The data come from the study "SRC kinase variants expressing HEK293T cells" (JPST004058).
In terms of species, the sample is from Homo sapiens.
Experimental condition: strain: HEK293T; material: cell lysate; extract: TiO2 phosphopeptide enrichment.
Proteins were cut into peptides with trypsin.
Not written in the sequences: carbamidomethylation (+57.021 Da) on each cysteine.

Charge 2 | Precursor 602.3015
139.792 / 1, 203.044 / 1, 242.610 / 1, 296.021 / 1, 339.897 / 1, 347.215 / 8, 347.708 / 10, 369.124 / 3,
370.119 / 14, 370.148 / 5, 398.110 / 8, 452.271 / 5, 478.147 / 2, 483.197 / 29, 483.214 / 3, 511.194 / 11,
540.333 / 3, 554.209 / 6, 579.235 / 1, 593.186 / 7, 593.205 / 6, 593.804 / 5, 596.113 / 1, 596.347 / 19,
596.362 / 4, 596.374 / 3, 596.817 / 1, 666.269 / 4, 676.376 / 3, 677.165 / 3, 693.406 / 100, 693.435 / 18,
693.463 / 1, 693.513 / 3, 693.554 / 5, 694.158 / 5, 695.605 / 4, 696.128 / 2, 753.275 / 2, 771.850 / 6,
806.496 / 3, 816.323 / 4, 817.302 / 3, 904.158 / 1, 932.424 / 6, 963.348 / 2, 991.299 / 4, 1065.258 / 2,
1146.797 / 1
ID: Y[Phospho]GPLPGPAVPR
Match confidence: confident
PTMs: phosphorylation on Y1; Chemical formula: C53H83N14O16P; Theoretical neutral mass: 1202.5849 Da; Explained intensity: 58%; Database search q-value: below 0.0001; From protein: Protein transport protein Sec16A (SEC16A, O15027); Protein positions: 489-499; Residues whose order the peaks leave open: Y1-G2, G6-V9, P10-R11
Annotation: y7 at 693.41, a4 at 483.20, y6 at 596.35, a3 at 370.12, b4 at 511.19, b3 at 398.11, b9 at 932.42, y9²⁺ at 452.27, y8 at 806.50, y7-NH3 at 676.38